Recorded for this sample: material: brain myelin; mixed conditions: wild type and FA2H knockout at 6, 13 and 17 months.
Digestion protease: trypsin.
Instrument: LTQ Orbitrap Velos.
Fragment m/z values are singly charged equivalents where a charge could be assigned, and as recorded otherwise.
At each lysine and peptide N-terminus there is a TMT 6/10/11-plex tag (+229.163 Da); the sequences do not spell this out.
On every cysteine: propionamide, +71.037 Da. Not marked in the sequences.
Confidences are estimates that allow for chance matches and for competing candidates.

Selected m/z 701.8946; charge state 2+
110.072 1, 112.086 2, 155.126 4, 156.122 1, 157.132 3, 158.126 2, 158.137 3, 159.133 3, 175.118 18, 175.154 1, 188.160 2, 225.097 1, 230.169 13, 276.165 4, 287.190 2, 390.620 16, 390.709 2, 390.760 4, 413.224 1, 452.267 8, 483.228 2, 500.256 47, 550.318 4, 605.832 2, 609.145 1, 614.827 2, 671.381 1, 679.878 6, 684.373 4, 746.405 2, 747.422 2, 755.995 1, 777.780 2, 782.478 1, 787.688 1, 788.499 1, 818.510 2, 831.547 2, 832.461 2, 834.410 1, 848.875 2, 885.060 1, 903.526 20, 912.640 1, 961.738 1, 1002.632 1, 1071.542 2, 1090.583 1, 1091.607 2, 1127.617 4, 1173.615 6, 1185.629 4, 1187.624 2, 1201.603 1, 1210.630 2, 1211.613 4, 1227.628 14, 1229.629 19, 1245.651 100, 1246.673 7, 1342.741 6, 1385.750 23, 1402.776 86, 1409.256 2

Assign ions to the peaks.
110.07 Imm-H; 112.09 Imm-R-NH3; 175.12 y1; 230.17 intact tag; 276.17 y2; 287.19 b1; 413.22 y3; 452.27 b5++; 483.23 y4-NH3; 500.26 y4; 605.83 b8-H2O++; 788.50 b4; 903.53 b5; 1127.62 b7; 1402.78 precursor

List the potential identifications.
GSGKDSHTR (99%)

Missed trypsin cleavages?
1, after K4.

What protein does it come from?
Myelin basic protein (Mbp, P04370), residues 187 to 195.

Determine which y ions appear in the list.
y1, y2, y3 and y4.